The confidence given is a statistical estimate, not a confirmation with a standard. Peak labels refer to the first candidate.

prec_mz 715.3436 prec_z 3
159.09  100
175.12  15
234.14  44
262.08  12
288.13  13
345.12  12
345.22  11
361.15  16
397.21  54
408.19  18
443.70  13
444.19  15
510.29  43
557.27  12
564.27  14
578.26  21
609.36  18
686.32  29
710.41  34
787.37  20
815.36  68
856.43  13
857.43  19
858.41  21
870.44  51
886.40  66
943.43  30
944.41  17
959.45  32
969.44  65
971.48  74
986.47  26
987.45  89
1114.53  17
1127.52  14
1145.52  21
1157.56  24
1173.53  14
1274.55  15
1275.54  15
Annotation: imm(W) at 159.09, y2 at 234.14, internal TC[Carbamidomethyl] at 262.08, internal TW at 288.13, internal C[Carbamidomethyl]TV at 361.15, y3 at 397.21, b7 2+ at 408.19, b8 2+ at 443.70, y4 at 510.29, b5 at 557.27, b10-H2O 2+ at 578.26, y5 at 609.36, b6 at 686.32, y6 at 710.41, a7 at 787.37, b7 at 815.36, a8 at 858.41, y7 at 870.44, b8 at 886.40, b9-H2O at 969.44, y8 at 971.48, b9 at 987.45, y9 at 1157.56, b10 at 1173.53
Best match: [Carbamidomethyl]-ATNRGEEATWTC[Carbamidomethyl]TVLYSK
Assignment confidence: tentative, 40%
Alternative assignments: ATNRGE[Carbamidomethyl]EATWTC[Carbamidomethyl]TVLYSK [doubtful, 10%]; something unlisted [tentative, 50%]
The site of the modification is ambiguous.
Measured neutral mass: 2143.009 Da

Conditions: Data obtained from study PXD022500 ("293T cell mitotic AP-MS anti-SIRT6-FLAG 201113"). Material from Homo sapiens was analysed. Proteolysis: trypsin. Tandem mass spectra were obtained on Q Exactive HF by means of HCD fragmentation.